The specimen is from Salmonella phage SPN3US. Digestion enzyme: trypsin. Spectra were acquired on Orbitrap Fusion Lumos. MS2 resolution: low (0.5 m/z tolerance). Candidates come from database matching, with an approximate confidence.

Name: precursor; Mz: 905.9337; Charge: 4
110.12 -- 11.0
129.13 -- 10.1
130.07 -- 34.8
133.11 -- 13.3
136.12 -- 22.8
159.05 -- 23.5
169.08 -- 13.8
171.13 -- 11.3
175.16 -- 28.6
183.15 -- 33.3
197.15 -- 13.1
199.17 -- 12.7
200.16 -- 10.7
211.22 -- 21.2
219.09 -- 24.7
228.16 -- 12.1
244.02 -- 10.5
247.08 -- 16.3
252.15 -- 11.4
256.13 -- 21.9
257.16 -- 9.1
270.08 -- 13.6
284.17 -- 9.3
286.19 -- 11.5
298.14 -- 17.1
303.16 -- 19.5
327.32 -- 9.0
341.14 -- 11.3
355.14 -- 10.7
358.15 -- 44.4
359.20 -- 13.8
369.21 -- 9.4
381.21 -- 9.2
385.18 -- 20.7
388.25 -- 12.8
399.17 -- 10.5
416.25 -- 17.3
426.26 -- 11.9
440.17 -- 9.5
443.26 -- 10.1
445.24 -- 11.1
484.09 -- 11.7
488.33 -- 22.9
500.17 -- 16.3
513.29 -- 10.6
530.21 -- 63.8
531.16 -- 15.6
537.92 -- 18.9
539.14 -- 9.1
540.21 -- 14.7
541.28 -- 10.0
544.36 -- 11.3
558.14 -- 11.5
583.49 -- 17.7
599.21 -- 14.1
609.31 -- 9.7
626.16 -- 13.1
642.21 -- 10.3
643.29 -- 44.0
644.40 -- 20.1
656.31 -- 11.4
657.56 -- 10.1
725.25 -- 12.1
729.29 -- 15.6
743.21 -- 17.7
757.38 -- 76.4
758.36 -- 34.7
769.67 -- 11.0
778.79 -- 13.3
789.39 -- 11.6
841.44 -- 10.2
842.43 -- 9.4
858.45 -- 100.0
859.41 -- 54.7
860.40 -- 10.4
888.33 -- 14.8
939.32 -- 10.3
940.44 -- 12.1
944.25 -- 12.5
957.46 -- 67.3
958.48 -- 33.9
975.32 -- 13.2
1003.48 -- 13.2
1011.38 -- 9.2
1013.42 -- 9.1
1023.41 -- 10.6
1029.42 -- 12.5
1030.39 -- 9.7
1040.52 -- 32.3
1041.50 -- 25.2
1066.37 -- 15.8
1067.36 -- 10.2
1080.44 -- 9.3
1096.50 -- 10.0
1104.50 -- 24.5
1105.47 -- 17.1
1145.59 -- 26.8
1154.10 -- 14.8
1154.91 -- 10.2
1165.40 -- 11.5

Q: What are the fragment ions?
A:
- 175.16: y1 +R
- 303.16: y2 +Q
- 416.25: y3 +I
- 530.21: y4 +N
- 643.29: y5 +I
- 757.38: y6 +N
- 858.45: y7 +T
- 957.46: y8 +V
- 1104.50: y9 +M[Oxidation]
- 197.15: b2 +VP
- 298.14: b3 +T
- 369.21: b4 +A
- 484.09: b5 +D
- 599.21: b6 +D
- 656.31: b7 +G
- 743.21: b8 +S
- 1066.37: b10 +YC[Carbamidomethyl]
- 1165.40: b11 +V
- 1154.10: b20^2+
- 399.17: y3-NH3
- 841.44: y7-NH3
- 940.44: y8-NH3
- 725.25: b8-H2O
- 888.33: b9-H2O
- 169.08: a2
- 270.08: a3
- 341.14: a4
- 110.12: imm. H
- 136.12: imm. Y
- 159.05: imm. W
- 531.16: y4 iso1
- 644.40: y5 iso1
- 758.36: y6 iso1
- 859.41: y7 iso1
- 958.48: y8 iso1
- 1067.36: b10 iso1
- 1105.47: y9 iso1

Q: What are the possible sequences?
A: VPTADDGSYC[Carbamidomethyl]VLNWGNHFWSPIM[Oxidation]VTNINIQR
Posterior probability: 0.99
Alternative assignments: none

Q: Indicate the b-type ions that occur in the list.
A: b2, b3, b4, b5, b6, b7, b8, b10, b11 and b20.

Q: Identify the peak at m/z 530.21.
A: m/z 530.21 is labelled y4, which refers to the last 4 residues (NIQR), charge 1+.

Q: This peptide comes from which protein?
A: Putative major capsid protein (SPN3US_0075, G5DEG8), residues 659 to 689.